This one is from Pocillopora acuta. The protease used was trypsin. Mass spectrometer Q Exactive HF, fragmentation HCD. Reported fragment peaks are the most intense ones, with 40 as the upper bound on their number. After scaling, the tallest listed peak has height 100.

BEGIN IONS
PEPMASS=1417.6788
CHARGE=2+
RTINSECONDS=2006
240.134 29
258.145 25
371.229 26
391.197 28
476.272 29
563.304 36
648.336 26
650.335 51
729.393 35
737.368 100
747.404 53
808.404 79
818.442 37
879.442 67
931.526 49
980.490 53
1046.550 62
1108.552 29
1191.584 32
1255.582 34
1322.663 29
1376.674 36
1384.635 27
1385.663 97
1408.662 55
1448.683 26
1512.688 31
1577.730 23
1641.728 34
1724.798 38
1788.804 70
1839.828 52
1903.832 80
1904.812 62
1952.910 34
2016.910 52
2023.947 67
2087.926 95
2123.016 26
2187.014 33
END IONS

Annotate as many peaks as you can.
476.27 y4 | 563.30 y5 +S | 650.34 y6 +S | 737.37 y7 +S | 808.40 y8 +A | 879.44 y9 +A | 980.49 y10 +T | 1108.55 y11 +Q | 1255.58 y12 +M[Oxidation] | 1384.64 y13 +E | 1512.69 y14 +Q | 1641.73 y15 +E | 1788.80 y16 +F | 1903.83 y17 +D | 2016.91 y18 +L | 2187.01 y20 +VA | 258.15 b2 +EK | 371.23 b3 +L | 648.34 b5 +NY | 747.40 b6 +V | 818.44 b7 +A | 931.53 b8 +L | 1046.55 b9 +D | 1322.66 b11 +FE | 1191.58 y12-CH4SO | 1448.68 y14-CH4SO | 1577.73 y15-CH4SO | 1724.80 y16-CH4SO | 1839.83 y17-CH4SO | 1952.91 y18-CH4SO | 2023.95 y19-CH4SO | 2123.02 y20-CH4SO | 240.13 b2-H2O | 729.39 b6-H2O | 1408.66 prec-H2O²⁺ | 391.20 internal LNY

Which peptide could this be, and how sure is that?
1. EKLNYVALDFEQEM[Oxidation]QTAASSSSLEK, 99%

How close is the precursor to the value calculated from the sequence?
Theoretical m/z 1417.6737; mass error +3.6 ppm.

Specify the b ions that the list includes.
b2, b3, b5, b6, b7, b8, b9 and b11.